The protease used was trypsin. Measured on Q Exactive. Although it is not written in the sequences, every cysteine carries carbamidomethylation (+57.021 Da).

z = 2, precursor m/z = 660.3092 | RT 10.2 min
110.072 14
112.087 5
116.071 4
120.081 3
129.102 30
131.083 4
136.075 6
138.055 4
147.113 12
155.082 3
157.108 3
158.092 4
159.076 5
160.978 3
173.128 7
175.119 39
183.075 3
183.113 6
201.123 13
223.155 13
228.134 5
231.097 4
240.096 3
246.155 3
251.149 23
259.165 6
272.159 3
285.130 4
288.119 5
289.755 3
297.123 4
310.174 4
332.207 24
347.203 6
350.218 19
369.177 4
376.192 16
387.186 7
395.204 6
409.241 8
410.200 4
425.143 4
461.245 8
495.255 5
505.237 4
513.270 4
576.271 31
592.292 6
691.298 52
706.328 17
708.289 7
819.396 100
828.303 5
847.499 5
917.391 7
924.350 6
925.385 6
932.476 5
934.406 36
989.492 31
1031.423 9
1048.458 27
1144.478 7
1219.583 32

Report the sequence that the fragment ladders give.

Precursor record: m/z 660.3092 | charge 2+ | neutral mass 1318.604 Da.

y fragments, read from the C-terminus, starting with one water and one proton (19.018):
y1 175.119: +156.101 = R
y2 246.155: +71.036 = A
y3 347.203: +101.048 = T
y4 461.245: +114.042 = N
y6 706.328: +245.083 = maybe M + N; order not shown
y8 934.406: +228.078 = maybe M + P, or N + N; order not shown
y9 1048.458: +114.052 = N
From the last y ion to the intact peptide (MH+): 271.15 = an unread stretch

The b series is read from the N-terminus and starts from a proton (1.007):
b2 159.076: +158.069 = maybe A + S, or G + T; order not shown
b3 272.159: +113.083 = L/I

That gives [gap 158.069]LN[gap 228.078][gap 245.083]NTAR; these steps do not settle the rest. L is written for L/I.

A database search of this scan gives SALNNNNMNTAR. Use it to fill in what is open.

158.069: SA, 158.069 by calculation
228.078: NN, 228.086 by calculation
245.083: NM, 245.083 by calculation
The whole peptide comes to 1318.605 Da, against 1318.604 measured.

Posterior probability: 0.99
Explained peaks: 112.09 (imm(R-NH3)), 131.08 (a2+), 157.11 (y1-H2O+), 158.09 (y1-NH3+), 159.08 (b2+), 175.12 (y1+), 246.16 (y2+), 272.16 (b3+), 347.20 (y3+), 369.18 (b4-NH3+), 461.25 (y4+), 706.33 (y6+), 917.39 (y8-NH3+), 934.41 (y8+), 1031.42 (y9-NH3+), 1048.46 (y9+)
Likely also present: VTEGIKDAESGGR, charge 2, m/z 659.83; its peaks: 201.12 (b2+), 376.19 (y4+), 387.19 (b4+), 505.24 (y5+), 576.27 (y6+), 691.30 (y7+), 819.40 (y8+), 932.48 (y9+), 989.49 (y10+), 1219.58 (y12+)